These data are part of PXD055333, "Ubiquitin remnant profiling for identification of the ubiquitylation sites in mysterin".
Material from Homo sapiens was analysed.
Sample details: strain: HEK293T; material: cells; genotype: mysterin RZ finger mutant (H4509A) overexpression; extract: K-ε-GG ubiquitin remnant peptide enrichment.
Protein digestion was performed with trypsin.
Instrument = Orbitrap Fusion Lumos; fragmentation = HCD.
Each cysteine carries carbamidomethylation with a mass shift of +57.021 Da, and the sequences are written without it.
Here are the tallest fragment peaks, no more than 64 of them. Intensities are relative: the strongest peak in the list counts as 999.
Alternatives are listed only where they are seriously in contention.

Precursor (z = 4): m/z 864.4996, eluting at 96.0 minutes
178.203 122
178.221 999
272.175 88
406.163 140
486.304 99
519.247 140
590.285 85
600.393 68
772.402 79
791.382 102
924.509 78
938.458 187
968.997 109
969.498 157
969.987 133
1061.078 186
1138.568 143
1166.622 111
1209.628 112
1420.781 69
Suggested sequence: NDEELNKLLGRVTIAQGGVLPNIQAVLLPK[+114.0429]K - weak, 45%; or NDEELNKLLGRVTIAQGGVLPNIQAVLLPKK[+114.0429] - very weak, 10%
Positional isomers that this scan does not fully resolve.
Neutral mass: 3453.969 Da
Peak identities (first sequence): y3 486.304 | b20++ 1061.078 | b22++ 1166.622 | b8-H2O 938.458